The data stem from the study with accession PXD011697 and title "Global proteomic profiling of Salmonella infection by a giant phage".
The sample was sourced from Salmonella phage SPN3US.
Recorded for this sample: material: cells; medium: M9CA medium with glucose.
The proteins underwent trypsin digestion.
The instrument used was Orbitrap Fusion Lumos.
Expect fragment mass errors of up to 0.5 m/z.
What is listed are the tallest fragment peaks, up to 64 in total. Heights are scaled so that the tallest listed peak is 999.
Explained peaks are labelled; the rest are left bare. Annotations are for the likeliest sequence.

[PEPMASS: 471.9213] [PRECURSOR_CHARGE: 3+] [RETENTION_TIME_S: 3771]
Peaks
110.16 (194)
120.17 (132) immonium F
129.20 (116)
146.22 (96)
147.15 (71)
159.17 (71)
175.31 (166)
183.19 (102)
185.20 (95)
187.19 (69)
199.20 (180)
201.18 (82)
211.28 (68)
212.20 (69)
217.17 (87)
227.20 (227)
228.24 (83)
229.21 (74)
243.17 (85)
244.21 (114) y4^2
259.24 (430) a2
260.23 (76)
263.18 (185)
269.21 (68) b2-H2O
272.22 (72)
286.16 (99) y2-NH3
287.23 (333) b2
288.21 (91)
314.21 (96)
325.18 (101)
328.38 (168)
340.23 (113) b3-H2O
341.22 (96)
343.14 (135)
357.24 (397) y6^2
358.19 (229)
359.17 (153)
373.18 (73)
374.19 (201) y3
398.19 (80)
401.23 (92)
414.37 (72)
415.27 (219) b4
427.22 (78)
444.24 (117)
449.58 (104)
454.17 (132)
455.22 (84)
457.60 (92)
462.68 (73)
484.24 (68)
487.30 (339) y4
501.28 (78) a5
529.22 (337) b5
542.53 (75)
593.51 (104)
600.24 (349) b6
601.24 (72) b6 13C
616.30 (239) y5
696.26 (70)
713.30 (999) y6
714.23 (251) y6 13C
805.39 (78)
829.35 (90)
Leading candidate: (+26.02)-LFAGNATPELAQR
Probability correct: 90%
Calculated mass: 1412.7412 Da
Intensity explained: 50%
Neutral mass: 1412.742 Da